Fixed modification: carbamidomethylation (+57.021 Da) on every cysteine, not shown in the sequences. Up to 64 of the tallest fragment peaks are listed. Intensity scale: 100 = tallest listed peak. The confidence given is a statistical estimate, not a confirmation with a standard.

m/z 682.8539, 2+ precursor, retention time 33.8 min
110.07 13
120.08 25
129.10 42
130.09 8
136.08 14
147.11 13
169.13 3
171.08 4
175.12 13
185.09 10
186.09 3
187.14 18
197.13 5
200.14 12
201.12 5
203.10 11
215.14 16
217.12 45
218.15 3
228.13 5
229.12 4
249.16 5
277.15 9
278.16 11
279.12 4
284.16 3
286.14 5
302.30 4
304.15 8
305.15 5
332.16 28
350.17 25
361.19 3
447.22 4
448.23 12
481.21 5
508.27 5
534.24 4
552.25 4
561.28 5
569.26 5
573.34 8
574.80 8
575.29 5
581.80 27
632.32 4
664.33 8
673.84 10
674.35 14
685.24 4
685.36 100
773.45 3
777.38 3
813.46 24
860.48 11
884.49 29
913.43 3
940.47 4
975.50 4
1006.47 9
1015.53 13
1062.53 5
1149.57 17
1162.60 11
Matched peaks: y1 at 175.12, y6 at 685.36, y7 at 813.46, y8 at 884.49, y9 at 1015.53, y9++ at 508.27, y10 at 1162.60, y10++ at 581.80, y11++ at 632.32, b2 at 203.10, b3 at 350.17, b4 at 481.21, b5 at 552.25, b2-H2O at 185.09, b3-H2O at 332.16, b5-H2O at 534.24, precursor-H2O++ at 673.84, precursor-NH3++ at 674.35, internal GQ at 186.09, internal AK at 200.14, internal VE-CO at 201.12, internal QV at 228.13, internal VE at 229.12, internal FM at 279.12, imm(F) at 120.08
Rank 1: TTFMAKPGQVER
How sure: very strong
Competing matches: none
Molecular formula: C59H97N17O18S
Theoretical neutral mass: 1363.6918 Da
Precursor mass error: +1.0 ppm
Intensity explained: 53%
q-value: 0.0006
Order taken from the database: P7-E11

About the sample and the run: Digestion of the proteins employed trypsin.